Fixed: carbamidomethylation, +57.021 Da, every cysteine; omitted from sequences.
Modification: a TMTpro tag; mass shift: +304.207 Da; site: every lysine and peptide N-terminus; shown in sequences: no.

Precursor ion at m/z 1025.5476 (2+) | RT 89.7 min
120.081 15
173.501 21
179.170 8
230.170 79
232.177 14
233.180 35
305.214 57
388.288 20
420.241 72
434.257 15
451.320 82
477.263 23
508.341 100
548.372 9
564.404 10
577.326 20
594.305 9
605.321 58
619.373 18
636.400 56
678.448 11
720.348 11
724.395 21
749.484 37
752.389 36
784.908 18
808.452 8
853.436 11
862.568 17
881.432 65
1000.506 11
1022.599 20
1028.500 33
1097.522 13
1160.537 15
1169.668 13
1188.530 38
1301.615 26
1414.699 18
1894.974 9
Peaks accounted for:
y1 451.320
y2 508.341
y3 636.400
y4 749.484
y5 862.568
y6 1022.599
y7 1169.668
b1 420.241
b2 477.263
b3 605.321
b4 752.389
b5 881.432
b6 1028.500
b7 1188.530
b8 1301.615
b9 1414.699
y3-NH3 619.373
a3 577.326
a4 724.395
a5 853.436
a6 1000.506
a7 1160.537
imm(F) 120.081
cleaved tag 305.214
Proposed peptide: DGQFEFCLLQGK
Assignment confidence: confident, 99%
Other possibilities: none
PTMs: only the fixed ones
Chemical formula: C80[13C]14H146N18[15N]4O26S
Monoisotopic mass: 2049.0850 Da
Matched intensity: 75%
Cleavages seen: 11 of 11
Neutral mass: 2049.081 Da
Order not shown by the fragments: none

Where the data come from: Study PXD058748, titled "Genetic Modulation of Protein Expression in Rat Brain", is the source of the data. The sample derives from Rattus norvegicus. Conditions of this sample: material: whole brain. Protease for the digest: trypsin. Which instrument and fragmentation? Orbitrap Fusion and HCD.